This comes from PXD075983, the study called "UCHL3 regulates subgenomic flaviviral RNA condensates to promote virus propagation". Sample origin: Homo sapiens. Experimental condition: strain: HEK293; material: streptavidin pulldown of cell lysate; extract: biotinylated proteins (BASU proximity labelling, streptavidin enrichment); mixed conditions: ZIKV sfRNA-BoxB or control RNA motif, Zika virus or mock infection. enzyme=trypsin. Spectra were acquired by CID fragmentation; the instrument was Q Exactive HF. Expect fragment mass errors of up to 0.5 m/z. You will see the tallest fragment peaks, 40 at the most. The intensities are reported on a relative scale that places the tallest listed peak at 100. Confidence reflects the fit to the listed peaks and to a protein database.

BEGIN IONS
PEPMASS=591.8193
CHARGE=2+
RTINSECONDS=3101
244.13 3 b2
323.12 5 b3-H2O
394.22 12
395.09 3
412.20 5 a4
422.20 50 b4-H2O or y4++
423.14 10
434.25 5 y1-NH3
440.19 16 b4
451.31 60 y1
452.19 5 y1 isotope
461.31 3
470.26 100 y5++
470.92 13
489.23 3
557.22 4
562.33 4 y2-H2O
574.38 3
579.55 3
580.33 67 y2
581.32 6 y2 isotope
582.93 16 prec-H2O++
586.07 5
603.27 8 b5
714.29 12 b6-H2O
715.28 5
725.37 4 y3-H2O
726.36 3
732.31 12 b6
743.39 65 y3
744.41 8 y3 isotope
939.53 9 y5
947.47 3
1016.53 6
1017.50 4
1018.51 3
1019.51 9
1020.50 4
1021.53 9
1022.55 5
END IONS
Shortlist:
1. ENPVYEK(+304.21), near certain
Chemical formula: C47[13C]7H84N10[15N]2O17; Mass error: -1.1 ppm; Matched intensity: 80%; Taxon: Homo sapiens